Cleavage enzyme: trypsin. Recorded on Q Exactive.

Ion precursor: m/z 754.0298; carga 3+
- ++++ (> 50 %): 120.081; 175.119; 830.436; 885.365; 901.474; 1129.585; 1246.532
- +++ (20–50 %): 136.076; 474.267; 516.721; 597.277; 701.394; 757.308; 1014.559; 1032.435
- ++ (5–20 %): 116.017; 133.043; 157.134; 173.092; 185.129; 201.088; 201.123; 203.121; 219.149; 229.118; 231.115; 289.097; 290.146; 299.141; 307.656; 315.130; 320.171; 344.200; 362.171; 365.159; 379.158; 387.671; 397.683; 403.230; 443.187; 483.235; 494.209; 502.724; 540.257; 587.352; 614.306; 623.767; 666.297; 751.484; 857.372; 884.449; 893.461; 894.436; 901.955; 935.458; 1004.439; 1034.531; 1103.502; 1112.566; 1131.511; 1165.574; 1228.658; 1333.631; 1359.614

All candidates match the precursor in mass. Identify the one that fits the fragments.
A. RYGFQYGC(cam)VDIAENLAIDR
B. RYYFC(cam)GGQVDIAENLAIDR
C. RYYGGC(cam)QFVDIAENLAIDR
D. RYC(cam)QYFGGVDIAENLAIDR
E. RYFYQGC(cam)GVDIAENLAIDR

Option C: RYYGGC(cam)QFVDIAENLAIDR. In terms of matched b and y ions, the counts are 18 for A, 19 for B, 26 for C, 18 for D and 18 for E.

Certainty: 0.99
Assignments:
* 175.119 = y1
* 290.146 = y2
* 403.230 = y3
* 474.267 = y4
* 587.352 = y5
* 701.394 = y6
* 830.436 = y7
* 901.474 = y8
* 1014.559 = y9
* 1129.585 = y10
* 1228.658 = y11
* 320.171 = b2
* 483.235 = b3
* 540.257 = b4
* 597.277 = b5
* 299.141 = b5++
* 757.308 = b6
* 379.158 = b6++
* 885.365 = b7
* 443.187 = b7++
* 1032.435 = b8
* 516.721 = b8++
* 1131.511 = b9
* 1246.532 = b10
* 623.767 = b10++
* 1359.614 = b11
* 884.449 = y8-NH3
* 1112.566 = y10-NH3
* 857.372 = a7
* 1004.439 = a8
* 1103.502 = a9
* 157.134 = internal IA-CO
* 173.092 = internal AE-CO
* 185.129 = internal IA
* 201.088 = internal AE
* 201.123 = internal DI-CO
* 229.118 = internal DI
* 289.097 = internal C(cam)Q
* 315.130 = internal AEN
* 362.171 = internal FVD
* 120.081 = Imm-F
* 133.043 = Imm-C(cam)
* 136.076 = Imm-Y